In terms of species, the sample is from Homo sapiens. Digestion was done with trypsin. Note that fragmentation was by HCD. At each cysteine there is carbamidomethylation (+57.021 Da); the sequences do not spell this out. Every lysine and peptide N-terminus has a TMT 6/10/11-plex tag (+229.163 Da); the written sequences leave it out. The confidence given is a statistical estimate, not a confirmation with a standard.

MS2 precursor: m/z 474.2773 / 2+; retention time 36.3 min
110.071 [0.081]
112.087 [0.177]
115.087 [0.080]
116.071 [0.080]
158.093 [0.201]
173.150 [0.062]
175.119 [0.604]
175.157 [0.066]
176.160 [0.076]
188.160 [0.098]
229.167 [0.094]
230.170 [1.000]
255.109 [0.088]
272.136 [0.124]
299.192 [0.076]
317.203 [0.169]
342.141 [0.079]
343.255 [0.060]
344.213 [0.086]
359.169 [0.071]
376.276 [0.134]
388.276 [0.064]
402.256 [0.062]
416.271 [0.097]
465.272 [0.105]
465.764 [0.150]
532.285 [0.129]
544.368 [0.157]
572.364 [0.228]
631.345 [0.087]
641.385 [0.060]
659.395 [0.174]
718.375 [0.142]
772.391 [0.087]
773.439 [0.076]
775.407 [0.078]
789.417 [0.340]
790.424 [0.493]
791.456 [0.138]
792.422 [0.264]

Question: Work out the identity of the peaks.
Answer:
m/z 112.09: imm R-NH3
m/z 158.09: y1-NH3
m/z 175.12: y1
m/z 230.17: intact tag
m/z 272.14: y2-NH3
m/z 317.20: b1
m/z 359.17: y3-NH3
m/z 388.28: a2
m/z 416.27: b2
m/z 465.27: parent-H2O(2+)
m/z 465.76: parent-NH3(2+)
m/z 532.29: y5
m/z 544.37: a4
m/z 572.36: b4
m/z 641.39: b5-H2O
m/z 659.40: b5
m/z 773.44: b6

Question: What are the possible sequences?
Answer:
  SVGVSNR (confidence 98%)

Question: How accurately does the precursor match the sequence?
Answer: m/z (calc) = 474.2772; error = +0.2 ppm.

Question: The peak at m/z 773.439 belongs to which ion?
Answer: The signal at m/z 773.439 is annotated b6: the first 6 residues (SVGVSN), charge 1+.